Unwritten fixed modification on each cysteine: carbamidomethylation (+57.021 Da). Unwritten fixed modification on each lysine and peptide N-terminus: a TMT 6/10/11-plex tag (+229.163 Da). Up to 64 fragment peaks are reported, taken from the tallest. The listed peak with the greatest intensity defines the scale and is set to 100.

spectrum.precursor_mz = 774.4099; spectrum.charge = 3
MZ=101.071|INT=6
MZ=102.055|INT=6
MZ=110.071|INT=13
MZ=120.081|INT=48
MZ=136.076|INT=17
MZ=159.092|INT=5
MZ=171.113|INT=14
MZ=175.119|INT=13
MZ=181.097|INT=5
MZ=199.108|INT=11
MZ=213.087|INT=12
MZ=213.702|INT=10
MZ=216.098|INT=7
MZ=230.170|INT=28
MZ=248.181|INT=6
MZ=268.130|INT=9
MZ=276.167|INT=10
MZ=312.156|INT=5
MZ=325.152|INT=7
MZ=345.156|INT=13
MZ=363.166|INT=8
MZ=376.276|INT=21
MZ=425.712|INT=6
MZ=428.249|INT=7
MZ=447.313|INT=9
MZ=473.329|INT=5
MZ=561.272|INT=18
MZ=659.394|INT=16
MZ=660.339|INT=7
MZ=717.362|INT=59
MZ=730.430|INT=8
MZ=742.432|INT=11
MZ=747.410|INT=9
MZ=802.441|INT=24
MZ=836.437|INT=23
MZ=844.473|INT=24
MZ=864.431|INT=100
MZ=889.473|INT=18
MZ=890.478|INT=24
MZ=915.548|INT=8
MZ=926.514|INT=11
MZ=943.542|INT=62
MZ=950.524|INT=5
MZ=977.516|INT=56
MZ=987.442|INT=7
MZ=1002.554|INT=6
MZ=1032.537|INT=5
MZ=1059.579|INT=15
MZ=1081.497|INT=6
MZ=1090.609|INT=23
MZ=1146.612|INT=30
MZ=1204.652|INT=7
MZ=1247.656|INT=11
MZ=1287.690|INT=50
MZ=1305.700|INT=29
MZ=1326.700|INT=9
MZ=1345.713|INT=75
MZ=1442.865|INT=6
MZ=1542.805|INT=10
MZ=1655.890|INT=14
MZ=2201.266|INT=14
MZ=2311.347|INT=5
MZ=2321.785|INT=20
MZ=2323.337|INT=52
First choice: ESDVGFIPTSGLSGENLITR
Assignment confidence: very strong
Modifications: only the fixed ones
Chemical formula: C98[13C]4H166N25[15N]O35
Intensity explained: 41%
Bond coverage: 13 of 19
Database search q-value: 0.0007
Protein match: HBS1-like protein (HBS1L, Q9Y450)
Organism: Homo sapiens
Neutral mass: 2320.208 Da
Order taken from the database: E1-D3, G14-I18
Ion assignments: 175.119 y_1, 276.167 y_2, 802.441 y_7, 889.473 y_8, 1002.554 y_9, 1059.579 y_10, 1146.612 y_11, 1247.656 y_12, 561.272 b_3, 660.339 b_4, 717.362 b_5, 864.431 b_6, 977.516 b_7, 1326.700 y_13-H2O, 836.437 a_6, 102.055 imm E, 120.081 imm F, 230.170 cleaved tag

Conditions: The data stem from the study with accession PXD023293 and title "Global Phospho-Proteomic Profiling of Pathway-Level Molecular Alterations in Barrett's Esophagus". Material from Homo sapiens was analysed. Recorded for this sample: material: esophageal biopsy; multiplexed: Barrett's esophagus, paired adjacent normal and non-Barrett's control biopsies. The sample was digested using trypsin. Run on Q Exactive HF-X. The software merged each recognised isotope cluster into one peak at charge 1.